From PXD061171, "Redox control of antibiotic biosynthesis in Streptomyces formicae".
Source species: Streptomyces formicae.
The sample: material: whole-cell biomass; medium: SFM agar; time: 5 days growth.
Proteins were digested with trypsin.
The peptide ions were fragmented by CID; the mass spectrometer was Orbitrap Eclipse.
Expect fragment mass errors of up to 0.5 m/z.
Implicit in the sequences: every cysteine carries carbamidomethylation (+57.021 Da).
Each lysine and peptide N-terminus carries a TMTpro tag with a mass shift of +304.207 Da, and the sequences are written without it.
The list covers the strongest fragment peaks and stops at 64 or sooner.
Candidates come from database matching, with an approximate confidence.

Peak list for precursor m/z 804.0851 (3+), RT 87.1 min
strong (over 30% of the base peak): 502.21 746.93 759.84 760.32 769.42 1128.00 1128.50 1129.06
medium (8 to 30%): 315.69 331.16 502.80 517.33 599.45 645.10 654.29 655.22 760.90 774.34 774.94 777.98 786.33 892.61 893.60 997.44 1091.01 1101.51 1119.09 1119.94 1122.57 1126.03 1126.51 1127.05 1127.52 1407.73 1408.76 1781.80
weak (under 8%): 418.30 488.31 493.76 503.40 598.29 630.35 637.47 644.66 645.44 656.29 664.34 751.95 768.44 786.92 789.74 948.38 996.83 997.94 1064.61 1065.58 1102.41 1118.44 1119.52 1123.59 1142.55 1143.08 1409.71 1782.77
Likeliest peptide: IVFLDTELGDEEDVAERR
Conf.: 99%
Modifications: only the fixed ones; Molecular formula: C98[13C]7H169N25[15N]2O37; Calculated mass: 2409.2348 Da; Error: -0.6 ppm; Bond coverage: 9 of 17; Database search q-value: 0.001; From protein: Uncharacterized protein (KY5_6403c, A0A291QI82); Residues: 96-113; Neutral mass: 2409.233 Da; Peptide ends: one end was not made by the enzyme
Peak assignments: y2 (331.16), y5 (630.35), y5(2+) (315.69), y8(2+) (502.21), y9 (1118.44), y11(2+) (645.10), y13(2+) (760.32), y17(2+) (997.44), b1 (418.30), b2 (517.33), b3 (664.34), b5 (892.61), b7 (1122.57), b10 (1407.73), y9-17 (1101.51), y9-17 13C (1102.41), b7 13C (1123.59)